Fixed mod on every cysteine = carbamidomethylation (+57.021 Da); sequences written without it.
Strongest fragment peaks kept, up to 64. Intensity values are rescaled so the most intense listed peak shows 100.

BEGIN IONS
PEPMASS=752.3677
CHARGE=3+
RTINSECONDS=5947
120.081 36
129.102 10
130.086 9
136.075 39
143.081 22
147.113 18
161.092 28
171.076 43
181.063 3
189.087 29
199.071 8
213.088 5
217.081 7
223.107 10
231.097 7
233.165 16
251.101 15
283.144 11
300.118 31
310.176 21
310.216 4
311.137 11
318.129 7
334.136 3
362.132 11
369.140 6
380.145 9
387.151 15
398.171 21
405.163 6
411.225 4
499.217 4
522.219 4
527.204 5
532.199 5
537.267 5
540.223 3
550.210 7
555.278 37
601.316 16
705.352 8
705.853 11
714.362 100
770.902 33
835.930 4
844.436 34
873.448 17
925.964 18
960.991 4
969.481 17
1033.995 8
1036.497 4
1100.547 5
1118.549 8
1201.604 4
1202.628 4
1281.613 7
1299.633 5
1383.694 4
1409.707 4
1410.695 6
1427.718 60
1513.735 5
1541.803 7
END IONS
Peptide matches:
  STESYFIPEVRIYDSGTYK, 0.99
Chemical formula: C103H151N23O34
Mass error: +0.8 ppm
Cleavages seen: 11 of 18
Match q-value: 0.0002
Precursor neutral mass: 2254.081 Da
Residues the ladder does not order: S1-T2, P8-E9, V10-D14, S15-G16
Peaks accounted for:
  714.362 y(12)^2
  1427.718 y(12)
  171.076 b(2)-18
  136.075 imm Y
  555.278 y(5)
  120.081 imm F
  844.436 y(14)^2
  770.902 y(13)^2
  300.118 b(3)-18
  189.087 b(2)
  161.092 a(2)
  310.176 y(2)
  398.171 int(SYF)
  925.964 y(15)^2
  147.113 y(1)
  969.481 y(16)^2
  601.316 y(10)^2
  251.101 int(SY)
  387.151 b(4)-18
  283.144 int(YF-28)
  362.132 int(ESY-18)
  311.137 int(YF)
  705.853 y(12)-17^2
  223.107 int(SY-28)
  129.102 y(1)-18
  130.086 y(1)-17
  380.145 int(ESY)
  1033.995 y(17)^2
  705.352 y(12)-18^2
  199.071 int(ES-18)
  217.081 int(ES)
  550.210 b(5)-18
  318.129 b(3)
  231.097 int(TE)
  405.163 b(4)
  1410.695 y(12)-17
  213.088 int(TE-18)
  537.267 y(5)-18
  411.225 y(3)
  1201.604 y(10)
  1409.707 y(12)-18
  835.930 y(14)-17^2

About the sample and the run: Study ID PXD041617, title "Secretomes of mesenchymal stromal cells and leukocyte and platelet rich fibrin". The origin of the sample is Homo sapiens. The study compares the secreted proteome of human bone marrow mesenchymal stromal cells with that of leukocyte- and platelet-rich fibrin, an established growth-factor therapy, in the context of wound healing and regeneration. Conditioned media from three donors per group were analysed by label-free quantitative proteomics, with an additional pooled sample per group. Conditioned media (48 h supplement-free culture or L-PRF), 3 kDa ultrafiltration, BCA assay, 10 µg protein trypsin digested; 0.5 µg peptides on Ultimate 3000 nano-LC with Orbitrap Exploris 480, label-free quantitation. The proteins had been digested by trypsin. Spectra were acquired by HCD fragmentation.